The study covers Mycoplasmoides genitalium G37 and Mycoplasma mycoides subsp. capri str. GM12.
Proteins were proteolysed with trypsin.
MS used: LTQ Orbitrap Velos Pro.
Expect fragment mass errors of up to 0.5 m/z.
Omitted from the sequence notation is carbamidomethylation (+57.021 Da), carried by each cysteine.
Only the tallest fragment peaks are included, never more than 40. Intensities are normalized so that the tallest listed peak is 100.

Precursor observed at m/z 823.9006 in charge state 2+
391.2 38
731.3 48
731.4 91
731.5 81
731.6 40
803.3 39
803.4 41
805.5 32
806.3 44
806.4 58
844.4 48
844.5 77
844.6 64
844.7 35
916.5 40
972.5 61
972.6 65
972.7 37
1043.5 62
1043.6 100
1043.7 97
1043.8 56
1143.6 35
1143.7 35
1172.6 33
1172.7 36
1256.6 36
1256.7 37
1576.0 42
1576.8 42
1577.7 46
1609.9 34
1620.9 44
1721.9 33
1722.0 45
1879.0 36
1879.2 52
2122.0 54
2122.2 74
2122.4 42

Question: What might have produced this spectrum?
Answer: MDLDEAQLNLLDEK - 99%

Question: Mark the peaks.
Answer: y(3) (391.2) | y(6) (731.4) | b(7) (803.4) | y(7) (844.5) | b(8) (916.5) | y(8) (972.6) | y(9) (1043.6) | b(10) (1143.6) | y(10) (1172.7) | b(11) (1256.7)

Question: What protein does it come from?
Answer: GTPase Obg (obg, Q6MTG9, Mycoplasma mycoides), residues 286 to 299.

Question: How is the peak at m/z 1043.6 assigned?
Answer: m/z 1043.6 is due to y(9), that is, the last 9 residues (AQLNLLDEK), charge 1+.